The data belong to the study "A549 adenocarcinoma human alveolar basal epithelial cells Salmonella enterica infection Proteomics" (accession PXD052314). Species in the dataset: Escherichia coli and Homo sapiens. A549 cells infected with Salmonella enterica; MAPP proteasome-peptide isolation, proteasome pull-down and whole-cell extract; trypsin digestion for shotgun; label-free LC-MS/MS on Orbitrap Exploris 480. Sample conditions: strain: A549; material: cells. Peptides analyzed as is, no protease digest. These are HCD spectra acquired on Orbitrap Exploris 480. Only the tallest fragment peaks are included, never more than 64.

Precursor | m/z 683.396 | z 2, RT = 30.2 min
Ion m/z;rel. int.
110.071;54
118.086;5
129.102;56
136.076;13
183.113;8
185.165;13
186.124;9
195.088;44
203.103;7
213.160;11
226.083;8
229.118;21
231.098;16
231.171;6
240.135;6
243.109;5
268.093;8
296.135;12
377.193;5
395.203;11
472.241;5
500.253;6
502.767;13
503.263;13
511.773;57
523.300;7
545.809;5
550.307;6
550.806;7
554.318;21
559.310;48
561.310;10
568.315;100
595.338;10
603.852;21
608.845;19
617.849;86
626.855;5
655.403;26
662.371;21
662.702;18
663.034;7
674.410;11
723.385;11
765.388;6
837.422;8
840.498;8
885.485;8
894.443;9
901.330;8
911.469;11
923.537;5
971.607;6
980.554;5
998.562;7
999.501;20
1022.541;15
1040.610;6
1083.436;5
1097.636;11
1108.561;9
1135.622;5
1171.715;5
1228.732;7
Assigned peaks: 110.071 [Imm-H], 186.124 [GK internal], 195.088 [b2], 213.160 [y2-H2O], 231.171 [y2], 296.135 [b3], 377.193 [b4-H2O], 395.203 [b4], 502.767 [b10-H2O^2], 503.263 [b10-NH3^2], 511.773 [b10^2], 523.300 [b5], 559.310 [b11-H2O^2], 568.315 [b11^2], 608.845 [b12-H2O^2], 617.849 [b12^2], 723.385 [b7], 837.422 [b8], 894.443 [b9], 1022.541 [b10], 1135.622 [b11], 1171.715 [y11], 1228.732 [y12]
Best match: HGTVKAENGKLVI 99%
Formula: C60H104N18O18
Monoisotopic mass: 1364.7776 Da
Share of listed intensity explained: 55%
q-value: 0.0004
Species: Homo sapiens
Order not fixed by the main ion series: A6-E7